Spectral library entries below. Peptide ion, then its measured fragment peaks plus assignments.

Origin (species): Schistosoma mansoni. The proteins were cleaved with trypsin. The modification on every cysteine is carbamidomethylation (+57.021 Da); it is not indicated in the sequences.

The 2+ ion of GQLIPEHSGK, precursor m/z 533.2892
79.877	2	?
84.045	6	E-H2O immonium
84.081	12	K-NH3 immonium
86.097	26	L/I immonium
89.000	2	?
101.071	1	Q immonium
102.056	2	E immonium
110.071	13	H immonium
112.639	1	?
129.066	8	?
129.103	11	y1-H2O
136.076	5	?
141.066	3	?
147.113	5	y1
149.104	20	?
152.034	3	?
158.093	1	a2
169.061	16	b2-NH3
175.119	2	?
186.087	83	b2
197.128	1	?
199.181	6	?
200.111	4	?
200.122	2	?
200.249	1	?
204.135	1	y2
215.139	3	?
225.099	2	int. HS
239.095	2	?
254.150	3	?
257.160	1	?
267.108	1	int. EH
271.178	1	a3
282.120	1	int. HSG
288.355	1	?
291.167	7	y3
299.172	40	b3
309.323	1	?
364.163	9	int. PEH
382.136	5	?
386.239	2	?
402.343	2	?
402.397	1	?
410.216	3	y4-H2O
428.225	20	y4
433.645	2	?
451.196	4	int. PEHS
490.207	2	?
508.215	4	int. PEHSG
526.226	2	?
539.259	2	y5-H2O
557.269	3	y5
588.508	2	?
618.299	2	?
636.311	9	y6-H2O
638.320	2	?
654.322	100	y6
655.264	2	?
767.403	17	y7
824.350	4	?
862.639	2	?
880.483	7	y8
953.940	3	?
963.801	2	?
Posterior probability: 99%

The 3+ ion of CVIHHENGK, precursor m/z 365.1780
80.496	4	?
84.045	14	E-H2O immonium
84.081	83	K-NH3 immonium
86.097	50	L/I immonium
90.158	5	?
99.776	9	?
102.055	6	E immonium
110.071	100	H immonium
112.637	6	?
119.512	4	?
128.159	5	?
129.102	42	y1-H2O
130.086	15	y1-NH3
133.043	19	a1
141.102	5	?
147.113	9	y1
147.120	7	?
166.061	9	?
196.647	5	?
204.134	7	y2
215.085	33	?
223.157	4	?
232.111	58	a2
234.124	8	?
235.078	5	?
235.373	5	?
241.506	4	?
251.150	12	?
253.795	5	?
270.948	39	?
275.125	6	?
288.958	6	?
299.031	5	?
314.645	6	?
368.125	7	?
390.061	6	?
394.982	42	?
395.010	15	?
436.648	7	?
447.219	7	y4
493.222	7	?
540.264	7	?
584.279	41	y5
653.684	8	?
715.931	9	?
731.414	8	?
772.151	9	?
780.177	10	?
828.833	9	?
921.132	9	?
Posterior probability: 95%

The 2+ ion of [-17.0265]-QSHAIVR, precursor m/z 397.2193
56.050	3	?
60.045	2	S immonium
65.151	4	?
65.154	1	?
69.070	3	?
70.066	40	?
72.081	14	V immonium
74.061	4	?
84.045	10	a1
84.081	15	?
86.097	38	L/I immonium
88.040	2	?
100.522	2	?
101.071	4	Q immonium
102.055	4	?
104.053	2	?
110.072	62	H immonium
112.087	3	R-NH3 immonium
115.087	3	?
116.071	3	?
120.081	3	?
129.102	12	?
130.065	5	?
130.086	3	?
142.098	1	?
147.113	6	?
159.092	4	?
169.134	2	?
175.119	30	y1
181.108	2	int. HA-CO
185.092	2	?
185.129	2	int. AI
198.400	6	?
199.071	3	b2
199.181	1	?
209.103	6	int. HA
212.139	1	?
213.087	2	?
244.166	4	?
248.114	2	?
257.161	7	y2-NH3
274.130	3	?
274.187	18	y2
284.197	1	int. AIV
290.125	5	?
306.120	2	?
308.135	16	a3
315.177	6	?
318.119	8	b3-H2O
336.130	32	b3
379.173	7	a4
387.271	40	y3
400.562	2	?
400.595	2	?
407.167	25	b4
422.214	3	?
441.283	2	y4-NH3
458.308	100	y4
492.255	8	a5
520.251	9	b5
543.336	2	?
553.257	1	?
595.368	20	y5
793.430	28	parent
Posterior probability: 99%

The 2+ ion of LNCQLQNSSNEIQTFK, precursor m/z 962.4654
133.042	33	C(cam) immonium
136.076	7	?
138.055	26	?
139.050	6	?
139.609	5	?
147.113	34	y1
168.066	6	?
175.119	6	?
178.064	37	?
180.060	8	?
183.113	10	?
186.076	7	?
200.140	7	a2
204.087	14	?
226.005	6	?
228.135	39	b2
230.060	6	?
242.150	8	int. QL
288.337	9	?
289.097	51	int. CQ
292.130	6	?
294.143	8	?
294.182	30	y2
303.527	8	?
306.192	6	?
318.184	8	?
321.069	19	?
323.065	7	?
343.143	32	?
370.210	7	int. QLQ
371.483	7	?
388.165	26	b3
395.229	33	y3
397.983	27	?
398.015	16	?
402.181	13	int. CQL
403.140	17	int. NCQ
434.152	23	?
454.175	9	?
505.279	9	y4-H2O
506.262	13	y4-NH3
516.224	18	b4
523.289	38	y4
546.255	8	?
612.284	10	b5-NH3
629.309	9	b5
636.375	21	y5
675.943	10	?
740.342	9	b6-NH3
824.280	9	?
871.295	23	?
876.410	12	?
879.458	11	y7
967.488	15	?
978.707	10	?
1053.525	29	y9
1056.007	12	?
1167.564	53	y10
1278.600	30	y11-NH3
1295.601	20	?
1408.706	31	y12
1469.691	18	?
1591.920	100	?
1592.162	24	?
Posterior probability: 99%

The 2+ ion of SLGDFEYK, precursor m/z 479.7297
69.070	3	?
70.065	22	?
72.081	22	?
74.061	6	?
84.045	10	E-H2O immonium
84.081	26	K-NH3 immonium
86.097	100	L/I immonium
87.056	8	?
88.040	2	D immonium
102.055	8	E immonium
110.071	28	?
120.081	34	F immonium
121.064	2	?
128.107	3	?
129.066	5	?
129.102	27	y1-H2O
130.086	12	y1-NH3
133.043	3	?
136.075	25	Y immonium
143.118	5	int. LG-CO
147.113	17	y1
149.023	36	?
152.070	3	?
157.133	7	?
159.112	7	?
171.112	3	int. LG
173.092	2	?
173.128	58	a2
175.119	16	?
183.148	3	?
184.105	4	?
185.128	3	?
185.165	3	?
187.143	3	?
197.128	4	?
199.180	5	?
201.123	14	b2
215.139	4	?
218.150	2	?
223.166	3	?
229.117	4	?
235.082	4	?
239.123	4	?
240.098	2	?
244.165	2	?
247.106	3	?
252.109	4	?
253.091	3	?
277.117	5	int. FE
288.203	5	?
310.176	12	y2
315.176	4	?
320.124	5	int. GDF
322.186	2	?
365.193	6	?
449.164	3	int. GDFE
561.315	2	?
586.286	3	y4
684.338	3	?
758.331	5	y6
838.381	3	?
918.375	2	?
935.388	3	?
952.425	6	?
Posterior probability: 98%